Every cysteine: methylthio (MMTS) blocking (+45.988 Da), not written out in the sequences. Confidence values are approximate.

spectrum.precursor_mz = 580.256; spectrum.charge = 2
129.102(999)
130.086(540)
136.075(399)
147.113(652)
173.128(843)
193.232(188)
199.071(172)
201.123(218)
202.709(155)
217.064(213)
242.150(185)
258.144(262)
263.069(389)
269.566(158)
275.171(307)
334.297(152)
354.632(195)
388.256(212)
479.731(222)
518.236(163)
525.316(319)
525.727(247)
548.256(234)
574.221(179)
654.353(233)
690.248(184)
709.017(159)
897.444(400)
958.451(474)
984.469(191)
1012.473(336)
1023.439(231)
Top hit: M(+15.99)DNEEHLQK
Match probability: 99%
Theoretical neutral mass: 1158.4975 Da
Intensity explained: 52%
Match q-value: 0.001
Taxon: Marchantia polymorpha
Observed mass: 1158.497 Da
Order taken from the database: N3-E4
Interpreted peaks:
y1-H2O: 129.102
y1-NH3: 130.086
y1: 147.113
b2-CH4SO: 199.071
y2-NH3: 258.144
b2: 263.069
y2: 275.171
y3: 388.256
y4: 525.316
precursor-CH4SO^2: 548.256
y5: 654.353
y7: 897.444
y8: 1012.473

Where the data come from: Biological source: Marchantia polymorpha. Protease for the digest: trypsin. Mass spectrometer: Orbitrap Exploris 480. Fragmentation method: HCD.